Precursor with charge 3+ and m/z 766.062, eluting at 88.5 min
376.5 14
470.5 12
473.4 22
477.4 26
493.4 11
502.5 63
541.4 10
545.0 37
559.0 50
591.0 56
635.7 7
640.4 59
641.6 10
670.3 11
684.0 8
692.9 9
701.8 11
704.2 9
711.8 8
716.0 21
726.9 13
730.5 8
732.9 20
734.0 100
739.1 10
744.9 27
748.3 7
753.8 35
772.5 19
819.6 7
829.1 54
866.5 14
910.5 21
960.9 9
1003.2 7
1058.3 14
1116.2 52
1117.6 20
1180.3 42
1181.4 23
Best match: (tmt)-TGDHTM(ox)DIPGC(cam)LLYTK(tmt)
Confidence: 98%
PTMs: a TMT 6/10/11-plex tag on the N-terminus, oxidation on M6, carbamidomethylation on C11 and a TMT 6/10/11-plex tag on K16
Calculated mass: 2295.1645 Da
Share of listed intensity explained: 47%
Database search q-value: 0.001
Source protein: Queuine tRNA-ribosyltransferase accessory subunit 2 (QTRT2, Q9H974)
Precursor neutral mass: 2295.164 Da
Residues the ladder does not order: T1-D7, P9-G10, L13-Y14
Annotation:
mz,ion
502.5,b7^2+
640.4,y3 or b4
591.0,y8^2+
829.1,y12^2+ or b13^2+
559.0,b8^2+
753.8,y4
477.4,y2
910.5,b14^2+
716.0,b11^2+
772.5,b12^2+
376.5,y1
866.5,y5
960.9,b15^2+
635.7,b10^2+

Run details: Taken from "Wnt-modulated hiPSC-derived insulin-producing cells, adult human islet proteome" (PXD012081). Biological source: Homo sapiens. Sample conditions: run type: fraction series; material: hiPSC-derived pancreatic endocrine cells and adult pancreatic islets (mixed in TMT pool); extract: basic pH reversed-phase peptide fraction. The sample was digested using trypsin. Recorded with CID fragmentation (instrument: Orbitrap Fusion). The fragment scans are low resolution (about ±0.5 m/z).